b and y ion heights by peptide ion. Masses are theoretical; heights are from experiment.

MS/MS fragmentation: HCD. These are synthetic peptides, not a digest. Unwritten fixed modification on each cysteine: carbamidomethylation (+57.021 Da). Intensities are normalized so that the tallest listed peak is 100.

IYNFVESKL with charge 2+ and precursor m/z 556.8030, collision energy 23
132.1019 33 y1
260.1969 4 y2
277.1547 40 b2
347.2289 12 y3
391.1976 15 b3
418.7292 4 y7(2+)
476.2715 13 y4
491.2556 4 b8(2+)
500.2609 5 y8(2+)
538.2660 9 b4
575.3399 25 y5
637.3344 5 b5
722.4083 24 y6
766.3770 4 b6
836.4512 100 y7
853.4091 55 b7
981.5040 5 b8
999.5146 33 y8

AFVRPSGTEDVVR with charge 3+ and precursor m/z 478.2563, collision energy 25
175.1190 3 y1
219.1128 13 b2
274.1874 4 y2
373.2558 6 y3
408.7218 2 b8(2+)
474.2823 2 b4
488.2827 13 y4
558.2938 12 y10(2+)
607.8280 100 y11(2+)
617.3253 7 y5
681.3622 16 y12(2+)
715.3886 3 b7
816.4363 3 b8
959.4792 2 y9

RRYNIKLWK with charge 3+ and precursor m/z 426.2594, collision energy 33
147.1128 35 y1
157.1084 3 b2(2+)
295.6615 5 b4(2+)
333.1921 10 y2
352.2036 2 b5(2+)
416.2510 100 b6(2+)
446.2762 6 y3
472.7931 26 b7(2+)
565.8327 26 b8(2+)
574.3712 14 y4
703.3998 11 b5
831.4948 7 b6
944.5789 6 b7

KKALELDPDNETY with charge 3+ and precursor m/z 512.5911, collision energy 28
129.1022 5 b2(2+)
182.0812 100 y1
257.1972 2 b2
283.1288 29 y2
328.2343 4 b3
342.2262 4 b6(2+)
399.7396 18 b7(2+)
441.3184 3 b4
505.7795 8 b9(2+)
562.8010 29 b10(2+)
570.3610 6 b5
627.3223 66 b11(2+)
677.8461 55 b12(2+)
683.4450 7 b6
738.2941 3 y6
798.4720 24 b7
1010.5517 5 b9
1124.5946 2 b10

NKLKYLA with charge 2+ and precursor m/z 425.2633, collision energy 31
203.1390 75 y2
243.1452 71 b2
356.2292 93 b3
366.2024 25 y3
368.2418 32 y6(2+)
380.7394 35 b6(2+)
484.3242 22 b4
494.2973 68 y4
607.3813 100 y5
647.3875 61 b5

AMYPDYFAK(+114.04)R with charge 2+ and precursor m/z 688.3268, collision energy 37
175.1190 25 y1
203.0849 22 b2
417.2568 6 y2
488.2939 20 y3
505.7563 13 y7(2+)
635.3624 32 y4
798.4257 73 y5
913.4526 50 y6
1010.5054 100 y7
1173.5687 11 y8

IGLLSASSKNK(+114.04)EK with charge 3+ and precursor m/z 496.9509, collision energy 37
147.1128 18 y1
171.1128 59 b2
276.1554 10 y2
284.1969 34 b3
380.7192 4 y5(2+)
424.2352 12 y6(2+)
467.7513 28 y7(2+)
503.2698 26 y8(2+)
518.2933 29 y3
546.7858 99 y9(2+)
603.3279 63 y10(2+)
632.3362 46 y4
659.8699 16 y11(2+)
688.3806 48 y12(2+)
760.4312 24 y5
847.4632 43 y6
934.4952 84 y7
1005.5323 48 y8
1092.5643 100 y9
1205.6484 16 y10

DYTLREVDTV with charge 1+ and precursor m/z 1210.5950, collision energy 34
279.0975 9 b2
380.1452 21 b3
493.2293 4 b4
649.3304 14 b5
718.3730 4 y6
778.3730 7 b6
831.4570 4 y7
877.4414 23 b7
932.5048 1 y8
992.4683 100 b8
1093.5160 4 b9
1095.5681 54 y9

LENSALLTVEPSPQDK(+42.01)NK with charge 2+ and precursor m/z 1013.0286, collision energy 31
243.1339 13 b2
261.1557 4 y2
357.1768 8 b3
431.2613 18 y3
444.2089 5 b4
515.2460 20 b5
546.2882 13 y4
628.3301 14 b6
741.4141 5 b7
771.3995 61 y6
842.4618 2 b8
858.4316 10 y7
955.4843 100 y8
956.4866 42 y17(2+)
1084.5270 34 y9
1183.5953 21 y10
1284.6431 39 y11
1397.7271 22 y12
1510.8112 6 y13
1581.8483 3 y14